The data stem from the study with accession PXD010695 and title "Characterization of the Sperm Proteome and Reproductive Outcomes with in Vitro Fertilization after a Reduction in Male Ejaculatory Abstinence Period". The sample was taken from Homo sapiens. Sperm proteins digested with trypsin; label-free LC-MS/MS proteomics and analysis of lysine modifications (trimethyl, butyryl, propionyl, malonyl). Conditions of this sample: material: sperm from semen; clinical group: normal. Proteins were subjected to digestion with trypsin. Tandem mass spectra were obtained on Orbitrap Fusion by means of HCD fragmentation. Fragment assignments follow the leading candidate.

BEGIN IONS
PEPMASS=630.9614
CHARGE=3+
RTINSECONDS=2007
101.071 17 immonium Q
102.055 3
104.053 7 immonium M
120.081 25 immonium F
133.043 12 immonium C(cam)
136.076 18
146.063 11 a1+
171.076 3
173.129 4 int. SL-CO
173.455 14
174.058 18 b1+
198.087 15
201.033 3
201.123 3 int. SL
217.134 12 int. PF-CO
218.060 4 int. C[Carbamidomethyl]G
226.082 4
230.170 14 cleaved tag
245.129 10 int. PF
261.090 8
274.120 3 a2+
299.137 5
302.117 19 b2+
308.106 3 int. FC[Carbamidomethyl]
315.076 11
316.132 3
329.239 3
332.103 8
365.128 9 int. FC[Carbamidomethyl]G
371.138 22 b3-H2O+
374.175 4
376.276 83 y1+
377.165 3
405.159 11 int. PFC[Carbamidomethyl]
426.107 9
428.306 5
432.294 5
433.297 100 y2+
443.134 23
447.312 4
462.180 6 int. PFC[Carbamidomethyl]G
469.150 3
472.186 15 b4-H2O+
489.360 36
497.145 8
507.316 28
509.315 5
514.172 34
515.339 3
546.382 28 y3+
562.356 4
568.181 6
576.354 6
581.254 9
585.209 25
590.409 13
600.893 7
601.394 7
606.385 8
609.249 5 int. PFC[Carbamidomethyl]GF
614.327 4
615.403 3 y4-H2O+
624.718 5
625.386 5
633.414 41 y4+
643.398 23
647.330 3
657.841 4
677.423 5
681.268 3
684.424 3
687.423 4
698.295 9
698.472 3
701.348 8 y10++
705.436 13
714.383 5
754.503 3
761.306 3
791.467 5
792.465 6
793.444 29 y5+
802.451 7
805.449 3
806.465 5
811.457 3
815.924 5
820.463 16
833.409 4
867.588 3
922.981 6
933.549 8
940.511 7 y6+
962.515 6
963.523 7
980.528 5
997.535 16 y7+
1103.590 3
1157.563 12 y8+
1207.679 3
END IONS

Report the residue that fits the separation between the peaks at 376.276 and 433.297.
The peaks are 57.021 apart, matching glycine (G) with residue mass 57.021.

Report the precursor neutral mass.
Neutral mass: 1889.862 Da; formula: (m/z − 1.00728) × 3.

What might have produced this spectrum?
{"[Acetyl]-MQSTPFC[Carbamidomethyl]GFC[Carbamidomethyl]SLGK[TMT6plex]": "99%"}

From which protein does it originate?
Isoform 2 of Interferon-inducible double-stranded RNA-dependent protein kinase activator A (PRKRA, O75569-2), residues 1 to 14.

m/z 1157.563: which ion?
m/z 1157.563 is assigned as y8+, that is, the last 8 residues (CGFCSLGK), charge 1+.